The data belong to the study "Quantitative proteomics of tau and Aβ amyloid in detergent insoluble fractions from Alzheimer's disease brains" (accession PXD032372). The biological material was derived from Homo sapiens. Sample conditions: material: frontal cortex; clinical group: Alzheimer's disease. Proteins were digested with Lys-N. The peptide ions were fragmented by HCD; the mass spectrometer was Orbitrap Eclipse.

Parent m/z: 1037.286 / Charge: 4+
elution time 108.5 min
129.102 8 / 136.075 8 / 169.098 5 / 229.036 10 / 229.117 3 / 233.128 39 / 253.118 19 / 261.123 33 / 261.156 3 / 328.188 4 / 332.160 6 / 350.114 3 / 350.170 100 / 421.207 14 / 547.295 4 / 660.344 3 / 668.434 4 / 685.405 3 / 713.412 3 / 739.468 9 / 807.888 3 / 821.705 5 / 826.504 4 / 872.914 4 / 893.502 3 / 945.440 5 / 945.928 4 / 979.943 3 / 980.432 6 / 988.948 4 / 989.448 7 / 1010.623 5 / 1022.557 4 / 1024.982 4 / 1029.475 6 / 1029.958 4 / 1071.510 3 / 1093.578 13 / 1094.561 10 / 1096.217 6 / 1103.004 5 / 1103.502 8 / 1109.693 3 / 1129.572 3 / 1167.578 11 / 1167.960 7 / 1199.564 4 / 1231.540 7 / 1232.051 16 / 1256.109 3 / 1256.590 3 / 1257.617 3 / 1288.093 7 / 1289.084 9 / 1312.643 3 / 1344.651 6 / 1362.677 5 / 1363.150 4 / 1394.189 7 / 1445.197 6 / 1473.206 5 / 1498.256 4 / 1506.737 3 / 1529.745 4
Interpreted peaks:
253.118	y2
350.170	y3
421.207	y4
685.405	b6
893.502	b8
1022.557	b9
1093.578	b10
547.295	b10^2+
660.344	b12^2+
945.440	b16^2+
988.948	b17^2+
1103.004	b19^2+
1231.540	b21^2+
1288.093	b22^2+
1344.651	b23^2+
1394.189	b24^2+
1473.206	b26^2+
1529.745	b27^2+
332.160	y3-H2O
979.943	b17-H2O^2+
980.432	b17-NH3^2+
1029.475	b18-H2O^2+
1029.958	b18-NH3^2+
169.098	AP internal
229.117	VE internal
233.128	PY-CO internal
261.123	PY internal
328.188	VDL internal
136.075	imm. Y
989.448	b17^2+ isotope
1103.502	b19^2+ isotope
1232.051	b21^2+ isotope
Proposed peptides: {"KQFAPIHAEAPEFM[+15.9949]EM[+15.9949]SVEQEILVTGIKVVDLLAPYA": "fairly high, 90%"}
Modified residues: oxidation on M14 and oxidation on M16
Monoisotopic mass: 4145.1105 Da
Matched intensity: 70%
Backbone bonds with an ion: 17 of 36
Measured neutral mass: 4145.115 Da
Stretches of unproven order: K1-I6, H7-A8, P11-E12, F13-M16, V18-E19, Q20-E21, T25-G26, K28-L33, Y36-A37